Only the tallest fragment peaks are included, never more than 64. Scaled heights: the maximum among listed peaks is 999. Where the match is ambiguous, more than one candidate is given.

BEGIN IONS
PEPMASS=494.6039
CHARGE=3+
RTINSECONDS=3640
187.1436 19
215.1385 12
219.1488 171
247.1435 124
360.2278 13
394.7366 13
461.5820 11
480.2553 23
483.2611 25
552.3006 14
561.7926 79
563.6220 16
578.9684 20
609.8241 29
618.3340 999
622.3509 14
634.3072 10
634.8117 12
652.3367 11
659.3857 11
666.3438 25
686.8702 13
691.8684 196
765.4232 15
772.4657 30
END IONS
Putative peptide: VFLNKDVNEIYK 99%
Theoretical neutral mass: 1480.7926 Da; Intensity explained: 87%; Cleavages seen: 5 of 11; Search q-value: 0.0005; Observed mass: 1480.790 Da
Peak annotations: 219.1488: a2, 247.1435: b2, 360.2278: b3, 461.5820: y11^3, 552.3006: y4, 561.7926: y9^2, 609.8241: y10-17^2, 618.3340: y10^2, 666.3438: y5, 691.8684: y11^2

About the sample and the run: Conditions of this sample: organism: acid mine drainage microbial community; material: biofilm; time: time point 0; setting: laboratory bioreactor, 40 °C, aerobic. Proteolysis was carried out with trypsin. Fragmentation was carried out by CID, with LTQ Orbitrap Velos as the instrument.